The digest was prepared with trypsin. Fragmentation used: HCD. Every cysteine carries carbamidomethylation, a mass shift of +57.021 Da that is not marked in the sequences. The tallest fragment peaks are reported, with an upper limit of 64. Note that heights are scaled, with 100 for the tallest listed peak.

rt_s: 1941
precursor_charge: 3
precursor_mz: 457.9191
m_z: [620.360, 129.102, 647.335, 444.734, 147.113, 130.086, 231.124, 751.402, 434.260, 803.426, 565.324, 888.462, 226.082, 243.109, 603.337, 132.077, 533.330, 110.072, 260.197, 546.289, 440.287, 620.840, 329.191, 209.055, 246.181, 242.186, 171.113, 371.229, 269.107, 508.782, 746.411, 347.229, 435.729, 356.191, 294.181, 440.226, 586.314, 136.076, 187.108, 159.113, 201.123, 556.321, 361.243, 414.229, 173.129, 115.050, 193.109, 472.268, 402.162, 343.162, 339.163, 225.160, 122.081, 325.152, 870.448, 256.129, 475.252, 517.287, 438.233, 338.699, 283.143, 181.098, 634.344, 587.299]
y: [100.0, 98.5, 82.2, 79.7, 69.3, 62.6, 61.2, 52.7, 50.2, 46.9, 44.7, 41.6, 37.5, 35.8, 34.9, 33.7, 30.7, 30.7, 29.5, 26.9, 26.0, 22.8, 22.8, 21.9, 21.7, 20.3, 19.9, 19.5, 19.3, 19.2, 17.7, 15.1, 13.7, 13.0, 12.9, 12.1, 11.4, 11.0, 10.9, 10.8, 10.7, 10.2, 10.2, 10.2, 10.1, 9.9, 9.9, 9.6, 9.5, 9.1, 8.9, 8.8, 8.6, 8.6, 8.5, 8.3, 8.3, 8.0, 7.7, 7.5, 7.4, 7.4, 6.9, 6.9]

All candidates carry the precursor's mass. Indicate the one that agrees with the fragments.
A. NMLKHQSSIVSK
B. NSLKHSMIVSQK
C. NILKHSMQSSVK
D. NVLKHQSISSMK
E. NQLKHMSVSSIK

Answer: E (NQLKHMSVSSIK). Series b and y, matched ions: 3 for A, 1 for B, 2 for C, 1 for D and 13 for E.

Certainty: confident, 99%
What each peak is:
y1 147.113
y2 260.197
y3 347.229
y4 434.260
y5 533.330
y6 620.360
y7 751.402
y8 888.462
y8++ 444.734
y9++ 508.782
y10++ 565.324
b2 243.109
b3 356.191
y1-H2O 129.102
y1-NH3 130.086
y2-H2O 242.186
y8-H2O 870.448
y8-H2O++ 435.729
y10-H2O++ 556.321
y11-NH3++ 620.840
b2-NH3 226.082
b3-NH3 339.163
b5-H2O 603.337
int SV-CO 159.113
int SI-CO 173.129
int SV 187.108
int SI 201.123
int HM 269.107
Imm-H 110.072